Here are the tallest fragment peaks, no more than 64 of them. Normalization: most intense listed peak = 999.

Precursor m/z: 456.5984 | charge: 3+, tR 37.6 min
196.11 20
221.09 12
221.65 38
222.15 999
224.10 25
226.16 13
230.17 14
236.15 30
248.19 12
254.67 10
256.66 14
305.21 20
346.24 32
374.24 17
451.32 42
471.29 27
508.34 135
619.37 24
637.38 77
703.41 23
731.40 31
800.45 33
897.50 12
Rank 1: (+304.21)-S(-18.01)PPYEGK(+304.21), probability 90%
Modified residues: a TMTpro tag on the N-terminus, dehydration on S1 and a TMTpro tag on K7; Molecular formula: C51[13C]14H100N10[15N]4O17; Theoretical neutral mass: 1366.7742 Da; Precursor mass error: -0.6 ppm; Share of listed intensity explained: 30%; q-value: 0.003; Taxon: Homo sapiens; Neutral mass: 1366.773 Da
Ion assignments:
y(1)^2: 226.16
y(2)^2: 254.67
intact tag: 305.21
a(1): 346.24
b(1): 374.24
y(1): 451.32
b(2): 471.29
y(2): 508.34
y(3)-H2O: 619.37
y(3): 637.38
a(4): 703.41
b(4): 731.40
y(4): 800.45
y(5): 897.50

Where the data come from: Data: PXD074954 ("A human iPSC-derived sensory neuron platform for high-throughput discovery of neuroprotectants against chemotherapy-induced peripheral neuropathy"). This one is from Homo sapiens. Recorded for this sample: run type: fraction series; extract: Fe-NTA phosphopeptide enrichment; fraction: 14. The proteins had been digested by trypsin. The spectra come from Orbitrap Ascend, and fragmentation was by HCD.